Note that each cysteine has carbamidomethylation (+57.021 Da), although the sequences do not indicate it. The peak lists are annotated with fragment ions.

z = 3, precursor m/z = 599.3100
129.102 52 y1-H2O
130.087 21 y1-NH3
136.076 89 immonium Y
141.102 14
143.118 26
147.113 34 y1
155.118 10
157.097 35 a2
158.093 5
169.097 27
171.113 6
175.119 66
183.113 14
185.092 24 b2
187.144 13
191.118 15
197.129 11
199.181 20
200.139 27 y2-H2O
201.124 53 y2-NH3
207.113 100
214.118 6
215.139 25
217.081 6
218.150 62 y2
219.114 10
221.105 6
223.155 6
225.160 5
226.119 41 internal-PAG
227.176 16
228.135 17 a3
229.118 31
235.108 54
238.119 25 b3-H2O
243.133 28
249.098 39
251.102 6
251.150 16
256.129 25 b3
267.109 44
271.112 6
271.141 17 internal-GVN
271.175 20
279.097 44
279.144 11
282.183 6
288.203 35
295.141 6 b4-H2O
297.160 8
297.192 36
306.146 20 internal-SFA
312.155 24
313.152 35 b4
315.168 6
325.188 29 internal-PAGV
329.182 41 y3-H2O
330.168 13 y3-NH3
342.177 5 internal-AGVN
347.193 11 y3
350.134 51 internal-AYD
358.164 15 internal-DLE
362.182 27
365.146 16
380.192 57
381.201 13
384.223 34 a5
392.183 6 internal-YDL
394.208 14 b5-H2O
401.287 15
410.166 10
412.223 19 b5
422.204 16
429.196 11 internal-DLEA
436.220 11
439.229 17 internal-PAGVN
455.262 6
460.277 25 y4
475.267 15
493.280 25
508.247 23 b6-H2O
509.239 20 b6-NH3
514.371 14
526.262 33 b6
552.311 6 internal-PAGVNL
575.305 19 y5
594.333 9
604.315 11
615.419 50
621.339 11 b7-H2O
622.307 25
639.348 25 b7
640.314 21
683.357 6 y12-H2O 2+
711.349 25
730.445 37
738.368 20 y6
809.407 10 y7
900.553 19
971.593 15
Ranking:
* SPAGVNLLSFAYDLEAK selected as M+1	good, 90%
Modified residues: none; Chemical formula: C82H127N19O26; Calculated mass: 1793.9200 Da; Measured neutral mass: 1794.908 Da (M+1 peak); Order not shown by the fragments: S1-P2, L8-F10

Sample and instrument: Sample origin: Homo sapiens. The sample: material: urinary exosomes. The proteins had been digested by trypsin. Which fragmentation method? HCD.